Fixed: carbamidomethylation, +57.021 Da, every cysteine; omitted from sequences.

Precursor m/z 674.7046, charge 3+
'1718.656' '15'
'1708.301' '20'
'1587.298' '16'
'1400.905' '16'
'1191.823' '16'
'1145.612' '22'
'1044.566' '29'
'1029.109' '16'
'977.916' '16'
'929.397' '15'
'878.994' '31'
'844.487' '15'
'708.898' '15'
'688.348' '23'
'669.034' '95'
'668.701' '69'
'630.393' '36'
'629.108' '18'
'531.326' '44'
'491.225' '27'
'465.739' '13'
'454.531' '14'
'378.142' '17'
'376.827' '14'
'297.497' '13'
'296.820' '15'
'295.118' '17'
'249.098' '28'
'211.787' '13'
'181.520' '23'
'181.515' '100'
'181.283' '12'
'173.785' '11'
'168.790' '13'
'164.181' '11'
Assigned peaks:
- b2-17, 249.098
- b3-17, 378.142
- b4-17, 491.225
- y5, 531.326
- y6, 630.393
- p-18^3+, 668.701
- p-17^3+, 669.034
- b13-17^2+, 688.348
- y8, 844.487
- y17^2+, 878.994
- y10, 1044.566
- y11, 1145.612
Hits:
1. QHELVAAKTEADVVATALR	90%
PTMs: none
Calculated mass: 2021.0906 Da
Precursor error: +0.7 ppm
Matched intensity: 50%
From protein: Nephrocystin 3-like N-terminal domain-containing protein (CHLRE_01g039500v5, A0A2K3E799)
Protein's organism: Chlamydomonas reinhardtii
Measured neutral mass: 2021.092 Da

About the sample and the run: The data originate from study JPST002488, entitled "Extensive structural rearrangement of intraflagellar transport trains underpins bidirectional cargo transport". The sample was obtained from Chlamydomonas reinhardtii. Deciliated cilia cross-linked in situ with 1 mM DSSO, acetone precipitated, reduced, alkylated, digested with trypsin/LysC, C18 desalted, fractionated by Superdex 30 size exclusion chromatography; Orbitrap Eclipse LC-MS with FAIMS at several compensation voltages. The sample: strain: CC-4422 (dhc1b-3, mt+); genotype: dhc1b-3 temperature-sensitive dynein-2 heavy chain mutant; material: cilia; treatment: 34 °C for 10 hours, in situ DSSO cross-linking; medium: Tris-acetate-phosphate (TAP); extract: DSSO cross-linked peptides, size exclusion chromatography fraction; fraction: SEC C4. The peptides result from digestion with trypsin. MS instrument: Orbitrap Eclipse.